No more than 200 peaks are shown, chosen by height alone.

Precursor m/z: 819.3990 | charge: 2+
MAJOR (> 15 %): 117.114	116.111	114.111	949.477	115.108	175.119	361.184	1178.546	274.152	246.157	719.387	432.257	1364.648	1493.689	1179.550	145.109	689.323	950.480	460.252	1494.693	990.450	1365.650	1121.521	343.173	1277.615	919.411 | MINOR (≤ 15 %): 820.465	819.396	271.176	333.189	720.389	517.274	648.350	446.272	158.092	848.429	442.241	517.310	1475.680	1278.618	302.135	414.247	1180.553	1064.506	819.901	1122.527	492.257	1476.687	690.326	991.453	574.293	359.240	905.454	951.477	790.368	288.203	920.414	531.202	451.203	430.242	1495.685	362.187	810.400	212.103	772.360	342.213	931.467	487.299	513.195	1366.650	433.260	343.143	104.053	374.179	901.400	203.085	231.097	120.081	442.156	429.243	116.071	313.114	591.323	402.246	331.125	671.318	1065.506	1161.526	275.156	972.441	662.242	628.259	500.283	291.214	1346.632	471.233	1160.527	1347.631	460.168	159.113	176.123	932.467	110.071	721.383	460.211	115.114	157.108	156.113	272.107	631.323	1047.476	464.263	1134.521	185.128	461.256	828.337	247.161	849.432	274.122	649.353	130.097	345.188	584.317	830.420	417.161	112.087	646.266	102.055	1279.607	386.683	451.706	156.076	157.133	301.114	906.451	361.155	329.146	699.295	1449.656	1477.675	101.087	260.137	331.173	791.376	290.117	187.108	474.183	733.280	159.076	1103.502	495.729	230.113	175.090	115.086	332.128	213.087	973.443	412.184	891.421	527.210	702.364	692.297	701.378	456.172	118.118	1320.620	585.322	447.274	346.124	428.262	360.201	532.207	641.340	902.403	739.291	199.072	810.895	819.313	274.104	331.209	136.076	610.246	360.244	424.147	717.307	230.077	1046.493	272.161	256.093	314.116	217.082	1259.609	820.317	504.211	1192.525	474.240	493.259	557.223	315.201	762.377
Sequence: [+144.1021]-ESVGGDTEAMASALR, probability 99%
PTMs: an iTRAQ 4-plex tag on the N-terminus; Calculated mass: 1636.7848 Da; Bond coverage: 14 of 14; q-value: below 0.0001; Protein's organism: Mus musculus; Precursor neutral mass: 1636.783 Da; Order taken from the database: none
Peak assignments: 175.119 y1, 288.203 y2, 359.240 y3, 446.272 y4, 517.310 y5, 648.350 y6, 719.387 y7, 360.201 y7(2+), 848.429 y8, 949.477 y9, 1064.506 y10, 1121.521 y11, 1178.546 y12, 1277.615 y13, 1364.648 y14, 274.152 b1, 361.184 b2, 460.252 b3, 517.274 b4, 574.293 b5, 689.323 b6, 790.368 b7, 919.411 b8, 990.450 b9, 1192.525 b11, 157.108 y1-18, 158.092 y1-17, 271.176 y2-17, 342.213 y3-17, 428.262 y4-18, 429.243 y4-17, 500.283 y5-17, 631.323 y6-17, 701.378 y7-18, 702.364 y7-17, 830.420 y8-18, 931.467 y9-18, 1046.493 y10-18, 1047.476 y10-17, 1160.527 y12-18, 1161.526 y12-17, 1259.609 y13-18, 1346.632 y14-18, 343.173 b2-18, 442.241 b3-18, 671.318 b6-18, 772.360 b7-18, 901.400 b8-18, 972.441 b9-18, 246.157 a1, 333.189 a2, 432.257 a3, 762.377 a7, 891.421 a8, 810.400 p-18(2+), 819.396 p(2+), 157.133 AL-28 internal, 159.076 AS internal, 159.113 SV-28 internal, 175.090 AM-28 internal, 185.128 AL internal, 187.108 SV internal, 199.072 DT-18 internal, 203.085 AM internal, 212.103 ASA-18 internal, 213.087 TE-18 internal, 217.082 DT internal, 230.077 GGD internal, 230.113 ASA internal, 231.097 TE internal, 256.093 GDT-18 internal, 272.107 MAS-18 internal, 272.161 SAL internal, 274.104 GDT internal, 274.122 AMA internal, 290.117 MAS internal, 302.135 TEA internal, 314.116 EAM-18 internal, 329.146 VGGD internal, 331.125 GGDT internal, 332.128 EAM internal, 346.124 DTE internal, 361.155 AMAS internal, 417.161 DTEA internal, 102.055 E immonium, 104.053 M immonium, 112.087 R-17 immonium, 145.109 intact tag, 114.111 tag reporter, 115.108 tag reporter, 115.114 tag reporter, 116.111 tag reporter, 117.114 tag reporter, 118.118 tag reporter+i, 176.123 y1+i, 247.161 a1+i, 275.156 b1+i, 360.244 y3+i, 362.187 b2+i, 433.260 a3+i, 447.274 y4+i, 461.256 b3+i, 649.353 y6+i, 690.326 b6+i, 720.389 y7+i, 791.376 b7+i, 810.895 p-18(2+)+i, 819.901 p(2+)+i, 849.432 y8+i, 902.403 b8-18+i, 920.414 b8+i, 932.467 y9-18+i, 950.480 y9+i, 951.477 y9+2i, 973.443 b9-18+i, 991.453 b9+i, 1065.506 y10+i, 1122.527 y11+i, 1179.550 y12+i, 1180.553 y12+2i, 1278.618 y13+i, 1347.631 y14-18+i, 1365.650 y14+i, 1366.650 y14+2i

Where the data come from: Sample organism: Mus musculus. Recorded for this sample: material: sperm; itraq mix: Cmtm4 knockout and wild type. enzyme=trypsin. Source instrument: Q Exactive.